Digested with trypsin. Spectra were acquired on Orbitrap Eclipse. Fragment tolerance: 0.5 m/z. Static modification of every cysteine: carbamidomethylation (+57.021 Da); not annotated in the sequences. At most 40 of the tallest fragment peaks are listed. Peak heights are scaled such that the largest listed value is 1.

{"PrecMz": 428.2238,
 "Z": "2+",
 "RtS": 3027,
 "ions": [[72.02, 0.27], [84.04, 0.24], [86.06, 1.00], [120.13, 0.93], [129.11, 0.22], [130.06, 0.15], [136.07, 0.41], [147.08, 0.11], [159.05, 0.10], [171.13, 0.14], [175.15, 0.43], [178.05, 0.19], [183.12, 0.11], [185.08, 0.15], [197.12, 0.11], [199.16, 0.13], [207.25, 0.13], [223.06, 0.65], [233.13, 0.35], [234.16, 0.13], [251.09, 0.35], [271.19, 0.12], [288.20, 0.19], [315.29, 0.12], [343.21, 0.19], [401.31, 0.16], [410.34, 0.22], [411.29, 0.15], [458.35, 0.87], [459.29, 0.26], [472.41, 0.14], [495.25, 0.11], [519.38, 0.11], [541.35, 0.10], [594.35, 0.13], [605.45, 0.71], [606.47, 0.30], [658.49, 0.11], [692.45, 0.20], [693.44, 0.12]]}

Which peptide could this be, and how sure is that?
1. AITRYMT: 0.85
2. another sequence or form: 0.15

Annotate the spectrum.
86.06: imm L/I | 120.13: y_1 | 136.07: imm Y | 185.08: b_2 | 251.09: y_2 | 605.45: b_5 | 606.47: b_5 13C

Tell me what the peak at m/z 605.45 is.
m/z 605.45 is labelled b_5, which refers to the first 5 residues (AITRY), charge 1+.

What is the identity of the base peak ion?
The ion at m/z 86.06 is imm L/I, corresponding to the immonium ion of leucine or isoleucine.

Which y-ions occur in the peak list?
y1 and y2.